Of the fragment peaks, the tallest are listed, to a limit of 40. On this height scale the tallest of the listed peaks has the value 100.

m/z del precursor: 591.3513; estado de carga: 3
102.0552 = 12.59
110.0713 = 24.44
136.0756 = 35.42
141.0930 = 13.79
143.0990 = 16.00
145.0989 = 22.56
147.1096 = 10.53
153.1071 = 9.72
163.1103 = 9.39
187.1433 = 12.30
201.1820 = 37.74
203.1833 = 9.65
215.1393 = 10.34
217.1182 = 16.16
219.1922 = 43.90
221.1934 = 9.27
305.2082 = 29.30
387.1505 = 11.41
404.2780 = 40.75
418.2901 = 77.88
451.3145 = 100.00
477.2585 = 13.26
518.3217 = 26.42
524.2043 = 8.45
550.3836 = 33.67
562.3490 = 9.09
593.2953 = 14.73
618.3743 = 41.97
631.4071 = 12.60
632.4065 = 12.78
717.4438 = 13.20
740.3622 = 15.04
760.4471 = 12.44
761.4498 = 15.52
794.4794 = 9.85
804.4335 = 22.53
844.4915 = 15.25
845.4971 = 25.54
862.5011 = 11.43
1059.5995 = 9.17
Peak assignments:
136.0756,immonium Y
305.2082,tag ion
404.2780,b1
451.3145,y1
550.3836,y2
618.3743,b3
717.4438,b4
845.4971,b5
1059.5995,b7
Best hit: [+304.2054]-VVDVQVDYVK[+304.2054], high
Molecular formula: C67[13C]14H134N18[15N]2O23; Cleavages seen: 7 of 9; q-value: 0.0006; Protein match: Beta-1,3-glucan binding protein (C7M84_011250, A0A423T1V1); Location: 777-786; Precursor neutral mass: 1771.032 Da; Order not shown by the fragments: V2-D3, V6-D7

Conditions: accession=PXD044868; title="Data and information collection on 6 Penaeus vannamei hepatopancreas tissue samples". The sample material stems from Penaeus vannamei. Experimental condition: material: hepatopancreas; treatment: white spot syndrome virus infection; time: 12 h post infection. Proteins were proteolysed with trypsin. The mass spectrometer used for acquisition was Q Exactive HF.